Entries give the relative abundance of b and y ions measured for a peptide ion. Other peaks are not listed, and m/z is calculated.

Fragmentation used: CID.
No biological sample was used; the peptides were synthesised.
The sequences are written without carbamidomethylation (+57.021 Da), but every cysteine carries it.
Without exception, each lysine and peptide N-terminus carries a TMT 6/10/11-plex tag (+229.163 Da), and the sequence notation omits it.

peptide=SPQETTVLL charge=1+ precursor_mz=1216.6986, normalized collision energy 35
972.520  100 "b7"
1085.604  97 "b8"
873.452  46 "b6"
671.356  18 "b4"
772.404  17 "b5"
900.504  10 "y8"
542.314  5 "b3"

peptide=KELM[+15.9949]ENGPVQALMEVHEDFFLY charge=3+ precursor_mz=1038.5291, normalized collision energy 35
836.461  100 "b11²⁺"
947.956  96 "y16²⁺"
870.919  84 "y14²⁺"
893.003  84 "b12²⁺"
919.445  80 "y15²⁺"
1072.578  72 "b15²⁺"
1410.211  60 "b20²⁺"
800.942  56 "b10²⁺"
970.430  56 "y7"
1023.044  56 "b14²⁺"
958.523  52 "b13²⁺"
821.385  40 "y13²⁺"
1263.143  40 "b18²⁺"
736.913  36 "b9²⁺"
1141.108  36 "b16²⁺"
1336.677  36 "b19²⁺"
1264.080  24 "y21²⁺"
610.341  20 "b6²⁺"
833.372  20 "y6"
976.590  20 "b4"
829.555  16 "b3"
1069.499  16 "y8"
1205.629  16 "b17²⁺"
1329.582  16 "y10"
553.320  12 "b5²⁺"
587.428  12 "b1"
589.302  12 "y4"
638.852  12 "b7²⁺"
687.379  12 "b8²⁺"
704.329  12 "y5"
716.471  12 "b2"
1198.542  12 "y9"
1199.558  12 "y20²⁺"
1219.676  12 "b6"
1442.666  12 "y11"
1466.753  12 "b21²⁺"
358.739  8 "b2²⁺"
415.281  8 "b3²⁺"
757.355  8 "y12²⁺"
1105.633  8 "b5"
1472.818  8 "b9"
1513.703  8 "y12"
1600.877  8 "b10"
1004.977  4 "y17²⁺"
1276.697  4 "b7"
1373.750  4 "b8"
1641.762  4 "y13"
1894.904  4 "y16"

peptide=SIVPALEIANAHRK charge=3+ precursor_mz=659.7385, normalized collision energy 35
724.930  100 "y11²⁺"
529.355  40 "b3"
640.885  39 "y9²⁺"
810.529  36 "b6"
519.822  32 "y7²⁺"
774.465  25 "y12²⁺"
376.276  24 "y1"
430.286  24 "b2"
831.007  23 "y13²⁺"
939.571  20 "b7"
584.343  15 "y8²⁺"
801.470  11 "b13²⁺"
626.407  10 "b4"
854.516  9 "y5"
317.202  8 "b1"
697.445  8 "b5"
925.553  8 "y6"
723.419  5 "b12²⁺"
463.280  4 "y6²⁺"
740.473  4 "y4"
1052.655  4 "b8"
1448.854  4 "y11"
532.377  3 "y2"
669.436  3 "y3"
1038.637  3 "y7"
335.222  2 "y3²⁺"
370.740  2 "y4²⁺"
676.404  2 "y10²⁺"
1123.692  2 "b9"
1167.680  2 "y8"
1308.772  2 "b11"
1237.735  1 "b10"

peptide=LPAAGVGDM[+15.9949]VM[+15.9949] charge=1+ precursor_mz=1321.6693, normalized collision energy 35
910.520  100 "b8"
979.422  87 "y10"
1156.623  72 "b10"
738.471  25 "b6"
1057.555  18 "b9"
582.381  15 "b4"
639.403  10 "b5"
511.344  8 "b3"
795.493  7 "b7"
740.295  6 "y7"
811.332  6 "y8"
584.205  2 "y5"
683.274  2 "y6"
882.370  2 "y9"
440.307  1 "b2"

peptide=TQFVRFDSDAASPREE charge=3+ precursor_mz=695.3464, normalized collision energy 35
663.338  100 "b9²⁺"
562.309  47 "b7²⁺"
759.363  32 "y7"
961.422  17 "y9"
777.891  11 "b12²⁺"
606.345  10 "b3"
617.289  9 "y5"
874.390  9 "y8"
734.375  8 "b11²⁺"
431.261  5 "b5²⁺"
877.411  5 "y15²⁺"
530.257  4 "y4"
705.413  4 "b4"
813.381  4 "y14²⁺"
459.276  3 "b2"
612.262  3 "y11²⁺"
826.418  3 "b13²⁺"
968.989  3 "b15²⁺"
331.218  2 "b1"
344.667  2 "y6²⁺"
433.204  2 "y3"
504.795  2 "b6²⁺"
688.326  2 "y6"
698.857  2 "b10²⁺"
904.468  2 "b14²⁺"
1223.517  2 "y11"
739.847  1 "y13²⁺"
861.514  1 "b5"
1076.449  1 "y10"